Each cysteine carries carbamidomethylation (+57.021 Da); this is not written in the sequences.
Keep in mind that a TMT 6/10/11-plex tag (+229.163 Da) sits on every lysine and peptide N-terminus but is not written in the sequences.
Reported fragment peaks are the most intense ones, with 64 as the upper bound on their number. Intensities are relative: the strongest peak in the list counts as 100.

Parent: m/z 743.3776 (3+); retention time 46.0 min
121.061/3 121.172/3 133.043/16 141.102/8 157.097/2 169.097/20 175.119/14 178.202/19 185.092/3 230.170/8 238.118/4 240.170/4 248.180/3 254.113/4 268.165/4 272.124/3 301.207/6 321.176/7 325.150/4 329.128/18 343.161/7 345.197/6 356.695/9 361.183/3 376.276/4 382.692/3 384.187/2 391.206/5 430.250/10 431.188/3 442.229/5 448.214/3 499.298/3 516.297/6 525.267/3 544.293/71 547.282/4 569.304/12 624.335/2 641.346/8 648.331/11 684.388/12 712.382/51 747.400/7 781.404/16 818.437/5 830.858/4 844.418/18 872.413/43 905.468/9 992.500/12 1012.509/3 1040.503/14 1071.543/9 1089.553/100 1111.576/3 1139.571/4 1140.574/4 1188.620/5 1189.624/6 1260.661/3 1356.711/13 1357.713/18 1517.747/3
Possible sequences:
- AENPACPAVPSSAVTVSGER 99%
Formula: C90[13C]4H155N26[15N]O33S; Bond coverage: 17 of 19; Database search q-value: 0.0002; Source protein: Multiple PDZ domain protein (Mpdz, Q8VBX6); Taxon: Mus musculus; Precursor neutral mass: 2227.111 Da; Order not shown by the fragments: P7-A8, G18-E19
Peaks accounted for:
175.119  y1 +R
361.183  y3 +GE
448.214  y4 +S
547.282  y5 +V
648.331  y6 +T
747.400  y7 +V
818.437  y8 +A
905.468  y9 +S
992.500  y10 +S
1089.553  y11 +P
1188.620  y12 +V
1356.711  y14 +PA
301.207  b1 +A
430.250  b2 +E
544.293  b3 +N
641.346  b4 +P
712.382  b5 +A
872.413  b6 +C
1040.503  b8 +PA
1139.571  b9 +V
431.188  y4-NH3
1071.543  y11-H2O
516.297  a3
684.388  a5
844.418  a6
1012.509  a8
1111.576  a9
141.102  internal PA-CO
157.097  internal PS-CO
169.097  internal PA
185.092  internal PS
254.113  internal PSS-H2O
268.165  internal PAV
272.124  internal PSS
329.128  internal PAC
343.161  internal PSSA
442.229  internal PSSAV
133.043  immonium C(cam)
230.170  cleaved tag
1140.574  b9 isotope
1189.624  y12 isotope
1357.713  y14 isotope

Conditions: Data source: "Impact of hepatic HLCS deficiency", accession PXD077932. Sample source (organism): Mus musculus. The sample: run type: fraction series; material: liver; genotype: Hlcs floxed; time: 24 h fasted; tmt mix: eGFP-injected control and iCre-injected Hlcs liver knockout; fraction: 24. The digest was prepared with trypsin. The peptide ions were fragmented by HCD; the mass spectrometer was Orbitrap Fusion Lumos.